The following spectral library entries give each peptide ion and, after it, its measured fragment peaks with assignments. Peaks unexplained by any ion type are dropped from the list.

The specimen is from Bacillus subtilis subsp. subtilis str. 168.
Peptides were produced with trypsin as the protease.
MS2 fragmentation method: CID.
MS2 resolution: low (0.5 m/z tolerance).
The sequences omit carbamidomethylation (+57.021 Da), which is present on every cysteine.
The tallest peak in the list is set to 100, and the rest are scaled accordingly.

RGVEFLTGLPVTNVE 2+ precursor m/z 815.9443
462.3/5 "y4"
571.3/5 "b5-H2O"
589.4/3 "b5"
640.4/3 "y6-H2O"
641.4/5 "y6-NH3"
658.4/57 "y6"
684.4/14 "b6-H2O"
693.0/10 "b13 2+"
702.5/10 "b6"
733.7/11 "b14-H2O 2+"
742.5/81 "b14 2+"
771.6/3 "y7"
785.5/3 "b7-H2O"
803.5/12 "b7"
860.6/3 "b8"
929.6/5 "y9"
973.6/100 "b9"
974.8/4 "b9 13C"
1169.8/19 "b11"
1270.9/5 "b12"
1384.9/4 "b13"
ID confidence: high, 99%

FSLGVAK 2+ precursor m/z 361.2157
147.1/3 "y1"
207.1/32 "a2"
218.2/6 "y2"
235.1/42 "b2"
317.3/3 "y3"
330.2/12 "b3-H2O"
348.3/2 "b3"
352.4/94 "precursor-H2O 2+"
374.3/22 "y4"
375.4/5 "y4 13C"
476.3/3 "a5"
486.3/5 "b5-H2O"
487.4/100 "y5"
488.4/26 "y5 13C"
504.3/3 "b5"
574.4/39 "y6"
575.5/12 "y6 13C"
ID confidence: high, 99%

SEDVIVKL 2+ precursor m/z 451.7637
189.1/12 "a2"
217.0/24 "b2"
260.3/34 "y2"
286.2/13 "y5 2+"
332.1/17 "b3"
341.3/4 "y3-H2O"
359.3/23 "y3"
386.2/11 "b7 2+"
431.1/26 "b4"
472.4/44 "y4"
544.3/23 "b5"
571.5/16 "y5"
625.4/14 "b6-H2O"
626.5/6 "b6-H2O 13C"
643.3/66 "b6"
644.5/5 "b6 13C"
686.5/100 "y6"
771.4/32 "b7"
ID confidence: high, 99%

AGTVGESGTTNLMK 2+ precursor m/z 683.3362
497.3/43 "b6-H2O"
515.2/9 "b6"
584.3/21 "b7-H2O"
606.4/13 "y5"
619.4/12 "y12 2+"
641.4/9 "b8-H2O"
674.4/99 "precursor-H2O 2+"
747.5/12 "y7-NH3"
764.4/51 "y7"
851.5/71 "y8"
980.5/29 "y9"
1037.6/100 "y10"
1038.5/13 "y10 13C"
1088.7/10 "b12"
1219.7/10 "b13"
ID confidence: high, 99%

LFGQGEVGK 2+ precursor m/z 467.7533
204.1/2 "y2"
233.2/27 "a2"
261.1/20 "b2"
303.2/3 "y3"
318.2/2 "b3"
411.3/16 "y8 2+"
489.4/9 "y5"
617.5/5 "y6"
657.4/3 "y7-NH3"
674.4/100 "y7"
675.5/2 "y7 13C"
731.5/4 "b7"
821.5/13 "y8"
ID confidence: high, 99%